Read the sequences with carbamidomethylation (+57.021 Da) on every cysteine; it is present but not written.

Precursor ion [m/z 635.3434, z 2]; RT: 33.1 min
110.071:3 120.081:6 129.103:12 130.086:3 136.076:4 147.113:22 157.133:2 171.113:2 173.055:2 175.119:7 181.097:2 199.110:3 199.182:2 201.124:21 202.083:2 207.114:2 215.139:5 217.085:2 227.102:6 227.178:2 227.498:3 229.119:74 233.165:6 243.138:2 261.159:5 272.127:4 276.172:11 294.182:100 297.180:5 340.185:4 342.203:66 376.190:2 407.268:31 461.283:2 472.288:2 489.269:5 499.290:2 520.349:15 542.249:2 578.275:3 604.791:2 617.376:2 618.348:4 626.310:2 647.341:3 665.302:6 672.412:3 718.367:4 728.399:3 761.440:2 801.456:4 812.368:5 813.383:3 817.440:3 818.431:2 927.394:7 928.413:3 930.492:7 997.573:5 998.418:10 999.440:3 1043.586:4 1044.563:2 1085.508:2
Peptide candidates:
* EPLEETVLSPR [0.90]
PTMs: none
Elemental formula: C55H92N14O20
Theoretical neutral mass: 1268.6612 Da
Backbone bonds with an ion: 6 of 10
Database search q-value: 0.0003
From protein: DNA-directed RNA polymerase I subunit RPA34 (POLR1G, F6QVL1)
Residues: 288-298
Order not fixed by the main ion series: E1-P2, T6-V7, L8-P10
Explained peaks: 175.12 [y1] | 199.11 [a2] | 227.10 [b2] | 340.19 [b3] | 472.29 [y4] | 672.41 [y6] | 801.46 [y7] | 930.49 [y8] | 1043.59 [y9]

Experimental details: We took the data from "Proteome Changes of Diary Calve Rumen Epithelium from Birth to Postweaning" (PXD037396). Sample from Bos taurus. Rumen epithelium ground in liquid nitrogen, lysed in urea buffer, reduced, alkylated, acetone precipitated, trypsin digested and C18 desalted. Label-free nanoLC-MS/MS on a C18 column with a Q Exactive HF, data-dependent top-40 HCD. Experimental condition: strain: Holstein; material: rumen epithelium. Protease for the digest: trypsin. The fragmentation method was HCD, and the measurements were made on Q Exactive HF.